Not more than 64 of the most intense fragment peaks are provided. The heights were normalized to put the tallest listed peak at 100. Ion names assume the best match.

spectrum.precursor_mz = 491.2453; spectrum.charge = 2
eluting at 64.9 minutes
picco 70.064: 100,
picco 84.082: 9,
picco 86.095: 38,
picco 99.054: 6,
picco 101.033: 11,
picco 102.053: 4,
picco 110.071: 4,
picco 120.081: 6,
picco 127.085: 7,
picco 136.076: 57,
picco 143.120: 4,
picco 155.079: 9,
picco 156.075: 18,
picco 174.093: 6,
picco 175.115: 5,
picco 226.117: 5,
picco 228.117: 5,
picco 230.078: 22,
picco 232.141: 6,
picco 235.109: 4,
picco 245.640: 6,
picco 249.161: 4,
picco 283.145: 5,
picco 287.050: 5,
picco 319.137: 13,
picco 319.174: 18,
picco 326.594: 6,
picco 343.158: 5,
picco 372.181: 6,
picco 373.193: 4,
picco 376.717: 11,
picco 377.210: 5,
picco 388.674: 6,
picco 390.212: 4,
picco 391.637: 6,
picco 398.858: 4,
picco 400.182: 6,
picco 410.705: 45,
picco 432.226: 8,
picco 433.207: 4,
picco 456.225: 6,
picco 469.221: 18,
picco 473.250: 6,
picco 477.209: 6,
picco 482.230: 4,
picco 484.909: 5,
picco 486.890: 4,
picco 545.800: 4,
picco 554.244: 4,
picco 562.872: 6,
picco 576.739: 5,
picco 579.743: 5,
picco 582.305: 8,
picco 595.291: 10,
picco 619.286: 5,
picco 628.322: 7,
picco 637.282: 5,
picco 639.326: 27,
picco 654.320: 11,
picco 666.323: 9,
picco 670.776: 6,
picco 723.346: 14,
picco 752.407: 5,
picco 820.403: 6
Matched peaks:
469.221 → y3
582.305 → y4
639.326 → y5
752.407 → y6
376.717 → y6++
101.033 → b1
230.078 → b2
343.158 → b3
400.182 → b4
283.145 → y4-NH3++
432.226 → y7-H2O++
482.230 → parent-H2O++
86.095 → imm(L/I)
102.053 → imm(E)
136.076 → imm(Y)
Assignment: [Carbamyl]-GELGIYMR
Confidence in the match: fairly high
Modified residues: carbamylation on the N-terminus; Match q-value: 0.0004; Source protein: NADH dehydrogenase, subunit CD (Ubiquinone) (nuoCD, I3R386); Organism: Haloferax mediterranei; Order not shown by the fragments: Y6-R8

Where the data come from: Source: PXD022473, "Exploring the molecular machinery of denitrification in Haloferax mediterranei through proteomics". organism=Haloferax mediterranei ATCC 33500. The enzyme used for digestion was trypsin. These are CID spectra.